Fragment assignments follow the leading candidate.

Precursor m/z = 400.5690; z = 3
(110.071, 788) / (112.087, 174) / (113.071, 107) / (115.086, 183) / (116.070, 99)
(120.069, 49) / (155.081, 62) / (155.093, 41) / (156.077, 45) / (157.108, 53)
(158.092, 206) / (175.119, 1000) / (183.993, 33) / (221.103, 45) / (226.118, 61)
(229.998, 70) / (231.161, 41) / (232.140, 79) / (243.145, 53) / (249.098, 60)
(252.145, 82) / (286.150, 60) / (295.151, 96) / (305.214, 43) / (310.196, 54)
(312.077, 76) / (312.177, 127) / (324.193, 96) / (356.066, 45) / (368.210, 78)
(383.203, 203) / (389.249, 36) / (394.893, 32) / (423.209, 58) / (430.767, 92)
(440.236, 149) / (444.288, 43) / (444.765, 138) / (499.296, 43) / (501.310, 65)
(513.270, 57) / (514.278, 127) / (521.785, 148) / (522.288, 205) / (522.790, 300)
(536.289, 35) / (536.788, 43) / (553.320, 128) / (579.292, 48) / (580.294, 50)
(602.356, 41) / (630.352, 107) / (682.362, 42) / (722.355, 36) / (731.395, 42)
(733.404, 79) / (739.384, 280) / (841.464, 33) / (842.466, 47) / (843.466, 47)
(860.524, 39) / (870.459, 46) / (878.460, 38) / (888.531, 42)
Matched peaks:
175.12  y1+
110.07  immonium H
739.38  y6+
158.09  y1-NH3+
112.09  immonium R-NH3
440.24  y3+
444.77  b5++
553.32  y4+
312.18  y2+
630.35  b3-NH3+
295.15  y2-NH3+
324.19  b3++
501.31  b2-NH3+
423.21  y3-NH3+
157.11  y1-H2O+
305.21  cleaved tag
682.36  y5+
231.16  b1++
722.36  y6-NH3+
536.29  y4-NH3+
394.89  p-NH3+++
Peptide: [TMTpro]-RGEIQHR, 0.99
Molecular formula: C44[13C]7H87N17[15N]2O14; Theoretical neutral mass: 1198.6855 Da; Precursor error: -0.3 ppm; Matched intensity: 53%; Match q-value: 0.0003; Species: Homo sapiens; Order not fixed by the main ion series: none

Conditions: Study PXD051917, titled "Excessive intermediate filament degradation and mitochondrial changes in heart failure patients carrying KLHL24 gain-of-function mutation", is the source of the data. Source organism: Homo sapiens. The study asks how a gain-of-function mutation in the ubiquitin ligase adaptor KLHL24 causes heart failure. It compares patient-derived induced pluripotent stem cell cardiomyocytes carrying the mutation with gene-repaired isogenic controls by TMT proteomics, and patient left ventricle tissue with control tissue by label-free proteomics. Proteins were proteolysed with trypsin. Tandem mass spectra were obtained on Orbitrap Exploris 480 by means of HCD fragmentation.